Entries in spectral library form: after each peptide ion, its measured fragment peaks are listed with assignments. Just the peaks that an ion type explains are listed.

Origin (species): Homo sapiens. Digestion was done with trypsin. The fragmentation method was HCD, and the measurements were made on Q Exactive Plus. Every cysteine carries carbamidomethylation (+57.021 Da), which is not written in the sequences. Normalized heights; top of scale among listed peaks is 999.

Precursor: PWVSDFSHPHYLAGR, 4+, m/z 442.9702
110.07 719 imm H
120.08 719 imm F
136.08 813 imm Y
158.09 99 y(1)-NH3
159.09 457 imm W
175.12 252 y(1)
207.12 153 internal-HP-CO
225.10 165 internal-SH
232.14 105 y(2)
235.12 373 internal-HP
256.14 428 a(2)
284.14 582 b(2)
286.15 125 y(3)-NH3
303.18 643 y(3)
358.70 164 y(6)++
383.21 133 b(3)
407.22 212 y(7)++
416.26 559 y(4)
579.33 391 y(5)
585.27 104 b(5)
592.80 112 y(10)++
595.77 94 b(10)++
693.83 194 y(12)++
716.38 213 y(6)
813.44 999 y(7)
Confidence in the match: 99%